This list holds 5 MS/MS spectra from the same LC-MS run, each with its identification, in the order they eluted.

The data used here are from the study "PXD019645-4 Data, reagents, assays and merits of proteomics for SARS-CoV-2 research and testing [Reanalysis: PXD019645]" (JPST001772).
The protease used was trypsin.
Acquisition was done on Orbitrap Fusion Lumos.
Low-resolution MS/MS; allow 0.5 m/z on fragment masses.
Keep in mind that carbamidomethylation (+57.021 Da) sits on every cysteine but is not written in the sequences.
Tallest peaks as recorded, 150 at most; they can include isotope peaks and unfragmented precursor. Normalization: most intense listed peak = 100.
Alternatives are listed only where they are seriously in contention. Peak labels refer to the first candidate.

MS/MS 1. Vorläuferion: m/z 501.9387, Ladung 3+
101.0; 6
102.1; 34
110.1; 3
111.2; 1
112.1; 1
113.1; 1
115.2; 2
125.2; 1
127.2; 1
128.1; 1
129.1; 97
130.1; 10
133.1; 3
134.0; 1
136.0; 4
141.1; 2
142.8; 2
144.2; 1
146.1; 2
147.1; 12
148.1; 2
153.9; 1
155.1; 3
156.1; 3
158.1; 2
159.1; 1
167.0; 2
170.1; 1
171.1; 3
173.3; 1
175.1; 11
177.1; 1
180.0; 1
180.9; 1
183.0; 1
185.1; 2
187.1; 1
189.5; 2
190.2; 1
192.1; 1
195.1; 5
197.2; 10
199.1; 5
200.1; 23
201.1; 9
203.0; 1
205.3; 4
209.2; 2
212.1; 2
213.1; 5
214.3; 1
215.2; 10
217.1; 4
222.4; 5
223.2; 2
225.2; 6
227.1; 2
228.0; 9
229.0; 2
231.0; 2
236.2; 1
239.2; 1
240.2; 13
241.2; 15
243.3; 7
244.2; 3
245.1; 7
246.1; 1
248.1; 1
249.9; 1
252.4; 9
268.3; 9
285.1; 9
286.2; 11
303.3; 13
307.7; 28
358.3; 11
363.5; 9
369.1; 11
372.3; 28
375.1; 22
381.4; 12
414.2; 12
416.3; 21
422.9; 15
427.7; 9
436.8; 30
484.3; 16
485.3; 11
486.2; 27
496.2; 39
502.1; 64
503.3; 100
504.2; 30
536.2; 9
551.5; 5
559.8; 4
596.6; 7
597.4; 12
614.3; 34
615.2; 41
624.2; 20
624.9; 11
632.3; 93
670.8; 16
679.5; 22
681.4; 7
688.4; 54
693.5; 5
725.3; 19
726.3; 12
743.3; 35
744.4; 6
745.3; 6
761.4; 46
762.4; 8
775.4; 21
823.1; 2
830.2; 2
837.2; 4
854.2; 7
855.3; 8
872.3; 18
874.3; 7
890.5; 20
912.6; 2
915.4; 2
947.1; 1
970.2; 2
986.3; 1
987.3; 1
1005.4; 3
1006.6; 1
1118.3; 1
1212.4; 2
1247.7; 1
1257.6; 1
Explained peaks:
147.1  y1 +K
303.3  y3 +VG
252.4  y5++ +TV
632.3  y6 +E
688.4  y15++
200.1  b2 +KA
136.0  b3++ +A
358.3  b4 +S
872.3  b10
436.8  b10++
129.1  y1-H2O
285.1  y3-H2O
286.2  y3-NH3
486.2  y5-NH3
614.3  y6-H2O
427.7  b10-H2O++
679.5  b15++ or y15-H2O++
496.2  prec-H2O+++
Best match: KAASTDLGAGETVVGK, fairly high, 85%; else PDRIDKM[Oxidation]VIAAMK, very low, 10%
More than one sequence is compatible with the scan.

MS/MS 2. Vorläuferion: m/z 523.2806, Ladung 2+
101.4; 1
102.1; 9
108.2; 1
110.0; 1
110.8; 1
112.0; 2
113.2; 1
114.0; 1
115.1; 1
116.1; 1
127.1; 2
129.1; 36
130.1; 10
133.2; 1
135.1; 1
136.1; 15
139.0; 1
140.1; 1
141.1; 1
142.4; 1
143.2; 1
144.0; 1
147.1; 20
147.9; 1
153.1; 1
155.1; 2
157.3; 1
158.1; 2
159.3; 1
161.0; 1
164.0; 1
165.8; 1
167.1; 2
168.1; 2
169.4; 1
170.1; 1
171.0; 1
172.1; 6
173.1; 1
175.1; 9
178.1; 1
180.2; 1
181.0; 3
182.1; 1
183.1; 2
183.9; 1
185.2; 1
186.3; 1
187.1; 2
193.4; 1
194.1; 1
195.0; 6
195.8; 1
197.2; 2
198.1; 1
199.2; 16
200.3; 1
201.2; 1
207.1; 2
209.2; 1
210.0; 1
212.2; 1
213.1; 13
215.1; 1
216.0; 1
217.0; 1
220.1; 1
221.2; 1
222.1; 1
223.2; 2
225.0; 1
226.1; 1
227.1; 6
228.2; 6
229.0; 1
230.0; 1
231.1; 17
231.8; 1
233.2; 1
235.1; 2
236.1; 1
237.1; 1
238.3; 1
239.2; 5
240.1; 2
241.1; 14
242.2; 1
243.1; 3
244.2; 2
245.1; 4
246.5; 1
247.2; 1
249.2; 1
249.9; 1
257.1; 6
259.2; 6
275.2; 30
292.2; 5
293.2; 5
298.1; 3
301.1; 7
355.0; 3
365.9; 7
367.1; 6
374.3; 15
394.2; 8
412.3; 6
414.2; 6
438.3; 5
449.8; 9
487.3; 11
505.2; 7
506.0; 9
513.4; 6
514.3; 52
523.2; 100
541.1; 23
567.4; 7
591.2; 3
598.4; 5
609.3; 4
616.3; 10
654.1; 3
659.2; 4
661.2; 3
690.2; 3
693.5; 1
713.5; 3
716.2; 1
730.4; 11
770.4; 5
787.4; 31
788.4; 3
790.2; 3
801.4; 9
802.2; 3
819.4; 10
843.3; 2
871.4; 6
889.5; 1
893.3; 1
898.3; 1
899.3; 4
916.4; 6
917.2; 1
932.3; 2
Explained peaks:
147.1  y1 +K
275.2  y2 +K
374.3  y3 +V
487.3  y4 +L
616.3  y5 +E
730.4  y6 +N
365.9  y6++
787.4  y7 +G
394.2  y7++
916.4  y8 +E
899.3  b8
129.1  y1-H2O
257.1  y2-H2O
598.4  y5-H2O
713.5  y6-NH3
770.4  y7-NH3
241.1  b2-H2O
298.1  b3-H2O
541.1  b5-H2O
654.1  b6-H2O
231.1  a2
871.4  a8
514.3  prec-H2O++
788.4  y7 isotope
Best match: EEGNELVKK, high, 99%

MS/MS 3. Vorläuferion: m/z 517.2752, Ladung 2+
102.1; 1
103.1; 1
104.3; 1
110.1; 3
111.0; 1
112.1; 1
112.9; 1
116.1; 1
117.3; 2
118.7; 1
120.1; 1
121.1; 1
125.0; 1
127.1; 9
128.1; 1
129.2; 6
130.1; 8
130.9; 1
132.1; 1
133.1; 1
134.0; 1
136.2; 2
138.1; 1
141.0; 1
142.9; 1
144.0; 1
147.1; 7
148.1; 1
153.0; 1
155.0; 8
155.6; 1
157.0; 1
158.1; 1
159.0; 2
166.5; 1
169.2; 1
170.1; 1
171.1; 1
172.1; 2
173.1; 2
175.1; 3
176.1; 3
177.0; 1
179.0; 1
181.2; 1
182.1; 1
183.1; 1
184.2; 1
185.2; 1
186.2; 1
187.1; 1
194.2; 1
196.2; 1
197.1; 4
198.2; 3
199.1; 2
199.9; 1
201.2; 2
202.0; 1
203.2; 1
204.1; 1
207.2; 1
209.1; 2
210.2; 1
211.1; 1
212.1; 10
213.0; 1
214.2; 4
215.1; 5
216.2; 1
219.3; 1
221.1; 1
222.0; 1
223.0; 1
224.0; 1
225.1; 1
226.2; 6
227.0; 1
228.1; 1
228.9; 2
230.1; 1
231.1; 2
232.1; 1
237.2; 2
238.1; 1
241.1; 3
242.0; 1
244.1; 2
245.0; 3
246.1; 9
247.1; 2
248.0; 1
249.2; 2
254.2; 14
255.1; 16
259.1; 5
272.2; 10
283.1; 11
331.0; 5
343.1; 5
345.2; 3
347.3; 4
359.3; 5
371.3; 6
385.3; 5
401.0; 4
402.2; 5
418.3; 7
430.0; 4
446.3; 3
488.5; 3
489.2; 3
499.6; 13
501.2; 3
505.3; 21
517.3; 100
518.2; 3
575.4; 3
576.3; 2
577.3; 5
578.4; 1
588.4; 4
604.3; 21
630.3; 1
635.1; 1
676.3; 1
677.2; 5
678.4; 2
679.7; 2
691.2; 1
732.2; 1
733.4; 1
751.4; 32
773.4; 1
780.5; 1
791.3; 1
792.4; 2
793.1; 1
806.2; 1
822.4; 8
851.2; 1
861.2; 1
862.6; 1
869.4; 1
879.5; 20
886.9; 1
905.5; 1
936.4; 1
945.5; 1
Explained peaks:
175.1  y1 +R
418.3  y4 +GVS
505.3  y5 +S
604.3  y6 +V
751.4  y7 +F
822.4  y8 +A
879.5  y9 +G
155.0  b2 +GP
212.1  b3 +G
283.1  b4 +A
430.0  b5 +F
733.4  y7-H2O
127.1  a2
255.1  a4
402.2  a5
120.1  Imm-F
Best match: GPGAFVSGVSR, high, 99%

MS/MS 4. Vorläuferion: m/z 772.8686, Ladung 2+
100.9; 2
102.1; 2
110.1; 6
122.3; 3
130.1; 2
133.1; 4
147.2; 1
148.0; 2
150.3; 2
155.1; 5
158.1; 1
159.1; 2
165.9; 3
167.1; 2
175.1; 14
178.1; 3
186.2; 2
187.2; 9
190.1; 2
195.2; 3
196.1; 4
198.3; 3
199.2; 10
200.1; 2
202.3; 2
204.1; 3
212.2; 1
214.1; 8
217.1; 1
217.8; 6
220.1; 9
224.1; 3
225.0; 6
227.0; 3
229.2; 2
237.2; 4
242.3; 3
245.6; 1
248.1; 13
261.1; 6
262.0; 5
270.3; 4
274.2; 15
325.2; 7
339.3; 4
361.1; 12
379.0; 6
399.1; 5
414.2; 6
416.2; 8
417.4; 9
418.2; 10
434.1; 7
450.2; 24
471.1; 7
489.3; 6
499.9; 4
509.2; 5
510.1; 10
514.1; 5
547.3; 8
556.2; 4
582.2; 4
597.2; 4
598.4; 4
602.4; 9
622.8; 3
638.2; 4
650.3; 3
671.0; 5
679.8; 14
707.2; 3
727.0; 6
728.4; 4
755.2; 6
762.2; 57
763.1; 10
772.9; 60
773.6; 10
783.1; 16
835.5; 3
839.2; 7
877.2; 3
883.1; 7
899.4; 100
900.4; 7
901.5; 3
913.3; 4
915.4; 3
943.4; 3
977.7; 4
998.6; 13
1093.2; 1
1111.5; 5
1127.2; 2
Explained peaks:
175.1  y1 +R
361.1  y3 +VS
418.2  y4 +G
489.3  y5 +A
602.4  y6 +L
762.2  y7 +C
899.4  y8 +H
450.2  y8++
998.6  y9 +V
1111.5  y10 +L
679.8  y12++ +SC
187.2  b2 +GE
274.2  b3 +S
434.1  b4 +C
547.3  b5 +L
783.1  b7 +VH
943.4  b8 +C
416.2  b4-H2O
159.1  a2
110.1  Imm-H
763.1  y7 isotope
900.4  y8 isotope
Best match: GESCLVHCLAGVSR, high, 99%

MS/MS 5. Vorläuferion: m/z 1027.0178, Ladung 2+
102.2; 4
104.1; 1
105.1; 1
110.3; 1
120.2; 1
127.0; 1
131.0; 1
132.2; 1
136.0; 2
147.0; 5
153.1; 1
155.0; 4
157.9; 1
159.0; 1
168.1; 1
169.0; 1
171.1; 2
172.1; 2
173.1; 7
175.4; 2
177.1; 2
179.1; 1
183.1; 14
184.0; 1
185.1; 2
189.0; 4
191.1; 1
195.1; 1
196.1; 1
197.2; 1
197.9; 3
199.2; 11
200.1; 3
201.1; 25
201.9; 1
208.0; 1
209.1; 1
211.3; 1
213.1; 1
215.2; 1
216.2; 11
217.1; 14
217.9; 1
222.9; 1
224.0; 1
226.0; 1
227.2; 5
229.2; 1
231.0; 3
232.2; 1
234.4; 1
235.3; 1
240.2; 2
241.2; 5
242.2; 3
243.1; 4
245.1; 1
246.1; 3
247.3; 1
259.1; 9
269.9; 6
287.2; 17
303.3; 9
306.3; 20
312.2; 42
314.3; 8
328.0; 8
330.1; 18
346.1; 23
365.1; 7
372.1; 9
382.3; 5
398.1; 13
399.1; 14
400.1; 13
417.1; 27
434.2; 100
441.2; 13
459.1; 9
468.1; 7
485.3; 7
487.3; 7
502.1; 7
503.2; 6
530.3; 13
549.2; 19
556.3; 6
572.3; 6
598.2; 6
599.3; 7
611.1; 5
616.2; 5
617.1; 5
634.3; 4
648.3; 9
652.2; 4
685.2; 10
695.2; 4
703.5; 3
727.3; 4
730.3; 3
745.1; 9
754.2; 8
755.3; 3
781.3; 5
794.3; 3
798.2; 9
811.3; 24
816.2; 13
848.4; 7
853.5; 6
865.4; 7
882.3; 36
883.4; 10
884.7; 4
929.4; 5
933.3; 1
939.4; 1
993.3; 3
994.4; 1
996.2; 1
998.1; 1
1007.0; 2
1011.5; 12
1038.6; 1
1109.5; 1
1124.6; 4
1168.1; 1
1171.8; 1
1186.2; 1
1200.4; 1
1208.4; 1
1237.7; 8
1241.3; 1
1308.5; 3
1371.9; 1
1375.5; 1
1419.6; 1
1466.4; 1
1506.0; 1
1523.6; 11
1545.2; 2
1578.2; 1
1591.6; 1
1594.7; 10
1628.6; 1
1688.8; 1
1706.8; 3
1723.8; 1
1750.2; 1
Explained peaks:
147.0  y1 +K
303.3  y2 +R
434.2  y3 +M
549.2  y4 +D
648.3  y5 +V
811.3  y6 +Y
882.3  y7 +A
1011.5  y8 +E
1124.6  y9 +I
1237.7  y10 +L
1308.5  y11 +A
1523.6  y13 +SQ
1594.7  y14 +A
201.1  b2 +LS
330.1  b3 +E
459.1  b4 +E
530.3  b5 +A
745.1  b7 +SQ
816.2  b8 +A
929.4  b9 +L
417.1  y3-NH3
794.3  y6-NH3
865.4  y7-NH3
993.3  y8-H2O
1706.8  y15-NH3
183.1  b2-H2O
312.2  b3-H2O
441.2  b4-H2O
599.3  b6-H2O
727.3  b7-H2O
798.2  b8-H2O
173.1  a2
502.1  a5
136.0  Imm-Y
883.4  y7 isotope
Best match: LSEEASQALIEAYVDMRK, high, 99%